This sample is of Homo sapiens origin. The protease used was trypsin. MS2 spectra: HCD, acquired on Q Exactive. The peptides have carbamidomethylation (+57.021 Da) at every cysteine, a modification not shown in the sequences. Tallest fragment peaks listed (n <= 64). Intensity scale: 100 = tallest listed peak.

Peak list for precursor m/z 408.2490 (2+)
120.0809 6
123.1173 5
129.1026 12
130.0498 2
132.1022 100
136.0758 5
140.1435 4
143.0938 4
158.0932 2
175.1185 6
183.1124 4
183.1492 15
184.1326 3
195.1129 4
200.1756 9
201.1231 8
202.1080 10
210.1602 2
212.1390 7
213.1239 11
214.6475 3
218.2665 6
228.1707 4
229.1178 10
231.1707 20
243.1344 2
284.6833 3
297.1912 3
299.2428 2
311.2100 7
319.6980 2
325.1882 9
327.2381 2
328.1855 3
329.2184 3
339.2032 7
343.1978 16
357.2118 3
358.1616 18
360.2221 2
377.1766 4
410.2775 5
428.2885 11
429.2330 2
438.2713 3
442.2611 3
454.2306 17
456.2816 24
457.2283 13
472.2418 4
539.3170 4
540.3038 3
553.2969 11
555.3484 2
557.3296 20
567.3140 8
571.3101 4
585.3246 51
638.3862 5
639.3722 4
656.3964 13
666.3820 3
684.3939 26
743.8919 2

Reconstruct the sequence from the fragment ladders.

The neutral mass calculated from the precursor m/z 408.2490 and charge 2+ is 814.483 Da.

With a proton (1.007) as the starting point, the b ladder from the N-terminus reads:
b2 228.1707: +227.1634 = a gap that fits K + V (order open)
b3 343.1978: +115.0271 = D
b4 456.2816: +113.0838 = L/I
b5 585.3246: +129.0430 = E
b6 684.3939: +99.0693 = V
Delta mass, final b ion to full peptide (MH+ minus water): 113.09 = L/I

These singly charged ions give only part of the sequence: <227.1634>DLEVL. L stands for leucine or isoleucine, which have the same mass.

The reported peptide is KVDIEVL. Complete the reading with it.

KV weighs 227.163, for the gap of 227.1634.
Total: 814.480 Da calculated, 814.483 Da from the precursor.

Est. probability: 0.95
Peak assignments:
  132.1022 y1
  231.1707 y2
  228.1707 b2
  343.1978 b3
  456.2816 b4
  585.3246 b5
  684.3939 b6
  210.1602 b2-H2O
  325.1882 b3-H2O
  438.2713 b4-H2O
  567.3140 b5-H2O
  666.3820 b6-H2O
  200.1756 a2
  428.2885 a4
  557.3296 a5
  656.3964 a6
  201.1231 int(DI-CO)
  229.1178 int(DI)
  243.1344 int(IE)
  328.1855 int(VDI)
  358.1616 int(DIE)
  457.2283 int(VDIE)